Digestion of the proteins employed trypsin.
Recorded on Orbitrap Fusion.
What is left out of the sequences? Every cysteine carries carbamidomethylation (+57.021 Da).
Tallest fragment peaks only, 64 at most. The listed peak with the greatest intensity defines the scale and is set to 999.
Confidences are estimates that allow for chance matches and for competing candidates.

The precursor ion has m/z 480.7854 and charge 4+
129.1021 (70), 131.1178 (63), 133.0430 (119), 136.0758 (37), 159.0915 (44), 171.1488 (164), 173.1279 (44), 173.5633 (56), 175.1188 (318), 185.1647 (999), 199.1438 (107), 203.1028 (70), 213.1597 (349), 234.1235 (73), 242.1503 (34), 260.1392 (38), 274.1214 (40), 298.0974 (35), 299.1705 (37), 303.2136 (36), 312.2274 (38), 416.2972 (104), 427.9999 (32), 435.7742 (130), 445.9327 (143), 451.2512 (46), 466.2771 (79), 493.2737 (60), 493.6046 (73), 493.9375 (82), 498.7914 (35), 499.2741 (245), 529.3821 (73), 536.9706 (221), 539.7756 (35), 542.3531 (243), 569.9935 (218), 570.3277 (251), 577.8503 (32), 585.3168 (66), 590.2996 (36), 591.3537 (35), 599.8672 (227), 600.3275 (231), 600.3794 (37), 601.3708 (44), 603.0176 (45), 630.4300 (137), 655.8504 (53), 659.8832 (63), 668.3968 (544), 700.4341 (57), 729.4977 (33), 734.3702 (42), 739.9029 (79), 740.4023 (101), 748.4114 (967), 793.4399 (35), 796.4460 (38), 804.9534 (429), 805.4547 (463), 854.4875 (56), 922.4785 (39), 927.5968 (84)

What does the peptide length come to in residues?
Length: 16 residues.

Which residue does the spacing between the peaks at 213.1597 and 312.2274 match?
A residue mass of 99.0684, that of valine (V), matches the observed gap of 99.0677.

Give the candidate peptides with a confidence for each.
LVVLCHDRPTVTLLKR
Confidence: confident, 99%

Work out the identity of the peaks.
a2+ = 185.16, y12++ = 748.41, y11++ = 668.40, y13++ isotope = 805.45, y13++ = 804.95, b2+ = 213.16, y1+ = 175.12, y14+++ isotope = 570.33, y12+++ = 499.27, y9++ = 542.35, y10++ = 599.87, y13+++ = 536.97, y14+++ = 569.99, internal-VV-CO = 171.15, y11+++ = 445.93, y5+ = 630.43, C(cam) immonium = 133.04, internal-VV = 199.14, y3+ = 416.30, y12-NH3++ isotope = 740.40, y8+ = 927.60, y12-NH3++ = 739.90, y4+ = 529.38, y11-NH3++ = 659.88, y14++ = 854.49, y15+++ = 603.02, internal-LC = 274.12, y13-NH3++ = 796.45, b3+ = 312.23, y2+ = 303.21, internal-CH = 298.10, y10-NH3++ = 591.35, y6+ = 729.50

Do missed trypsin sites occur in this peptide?
The count is 1, after K15.